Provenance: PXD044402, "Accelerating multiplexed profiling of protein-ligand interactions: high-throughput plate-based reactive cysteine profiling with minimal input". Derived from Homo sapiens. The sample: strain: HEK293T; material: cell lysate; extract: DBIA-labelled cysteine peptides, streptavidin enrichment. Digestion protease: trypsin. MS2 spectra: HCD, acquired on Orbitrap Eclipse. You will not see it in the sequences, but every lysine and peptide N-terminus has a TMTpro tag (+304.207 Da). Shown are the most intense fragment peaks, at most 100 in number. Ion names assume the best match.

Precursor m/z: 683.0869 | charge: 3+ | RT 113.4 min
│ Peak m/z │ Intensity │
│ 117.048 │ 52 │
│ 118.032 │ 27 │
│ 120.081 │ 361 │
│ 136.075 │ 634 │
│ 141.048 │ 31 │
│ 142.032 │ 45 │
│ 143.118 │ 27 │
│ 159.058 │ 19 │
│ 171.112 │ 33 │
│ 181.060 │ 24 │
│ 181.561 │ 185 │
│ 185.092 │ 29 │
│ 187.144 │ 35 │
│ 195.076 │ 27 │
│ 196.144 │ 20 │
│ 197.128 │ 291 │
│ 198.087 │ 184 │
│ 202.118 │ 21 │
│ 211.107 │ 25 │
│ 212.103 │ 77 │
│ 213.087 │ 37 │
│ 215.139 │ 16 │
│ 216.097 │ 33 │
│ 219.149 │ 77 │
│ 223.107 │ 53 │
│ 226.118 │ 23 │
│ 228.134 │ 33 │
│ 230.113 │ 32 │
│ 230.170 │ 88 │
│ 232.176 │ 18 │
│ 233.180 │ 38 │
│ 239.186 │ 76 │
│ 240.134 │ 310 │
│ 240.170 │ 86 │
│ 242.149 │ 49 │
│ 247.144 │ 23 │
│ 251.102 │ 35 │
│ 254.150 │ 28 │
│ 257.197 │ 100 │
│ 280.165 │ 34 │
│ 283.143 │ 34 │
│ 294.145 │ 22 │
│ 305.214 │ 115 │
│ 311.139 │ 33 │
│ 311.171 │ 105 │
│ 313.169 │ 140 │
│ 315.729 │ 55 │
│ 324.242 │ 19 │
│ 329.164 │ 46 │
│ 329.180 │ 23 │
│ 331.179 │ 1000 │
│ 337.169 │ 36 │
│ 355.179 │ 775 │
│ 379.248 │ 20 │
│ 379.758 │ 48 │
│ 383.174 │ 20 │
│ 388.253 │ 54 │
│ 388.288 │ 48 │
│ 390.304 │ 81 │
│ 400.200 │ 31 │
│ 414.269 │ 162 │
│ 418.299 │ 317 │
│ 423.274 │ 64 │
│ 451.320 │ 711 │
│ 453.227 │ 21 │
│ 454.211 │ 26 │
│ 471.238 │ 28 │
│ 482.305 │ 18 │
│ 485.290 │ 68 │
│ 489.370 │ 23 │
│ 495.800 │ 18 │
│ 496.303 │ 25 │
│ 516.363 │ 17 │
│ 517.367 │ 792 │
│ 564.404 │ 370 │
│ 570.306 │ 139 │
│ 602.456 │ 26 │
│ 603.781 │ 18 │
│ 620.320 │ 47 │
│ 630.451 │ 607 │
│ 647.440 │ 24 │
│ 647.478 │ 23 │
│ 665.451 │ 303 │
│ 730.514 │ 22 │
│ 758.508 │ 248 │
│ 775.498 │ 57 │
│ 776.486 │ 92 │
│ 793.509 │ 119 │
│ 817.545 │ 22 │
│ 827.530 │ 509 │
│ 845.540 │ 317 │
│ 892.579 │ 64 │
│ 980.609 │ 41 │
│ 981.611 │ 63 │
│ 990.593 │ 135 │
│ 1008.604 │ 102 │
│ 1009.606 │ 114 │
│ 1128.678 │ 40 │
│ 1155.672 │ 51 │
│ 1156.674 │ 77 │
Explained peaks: 451.320 [y1 +K], 564.404 [y2 +L], 665.451 [y3 +T], 793.509 [y4 +Q], 892.579 [y5 +V], 418.299 [b1 +L], 517.367 [b2 +V], 630.451 [b3 +I], 758.508 [b4 +Q], 845.540 [b5 +S], 1008.604 [b6 +Y], 1155.672 [b7 +F], 647.440 [y3-H2O], 775.498 [y4-H2O], 776.486 [y4-NH3], 388.253 [y4-H2O^2], 827.530 [b5-H2O], 990.593 [b6-H2O], 390.304 [a1], 489.370 [a2], 602.456 [a3], 730.514 [a4], 817.545 [a5], 980.609 [a6], 187.144 [TL-CO internal], 197.128 [TL-H2O internal], 198.087 [QS-H2O internal], 202.118 [QT-CO internal], 212.103 [QT-H2O internal], 215.139 [TL internal], 216.097 [QS internal], 219.149 [FV-CO internal], 223.107 [SY-CO internal], 228.134 [VQ internal], 230.113 [QT internal], 242.149 [IQ internal], 247.144 [FV internal], 251.102 [SY internal], 283.143 [YF-CO internal], 311.139 [YF internal], 311.171 [IQS-H2O internal], 329.180 [IQS internal], 120.081 [F immonium], 136.075 [Y immonium], 305.214 [tag ion], 1009.606 [b6 13C]
Rank 1: LVIQSYFVQTLK (0.99)
Mods: only the fixed ones
Molecular formula: C85[13C]14H161N17[15N]4O24
Precursor error: +0.7 ppm
Explained intensity: 62%
Cleavages seen: 11 of 11
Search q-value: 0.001
Species: Homo sapiens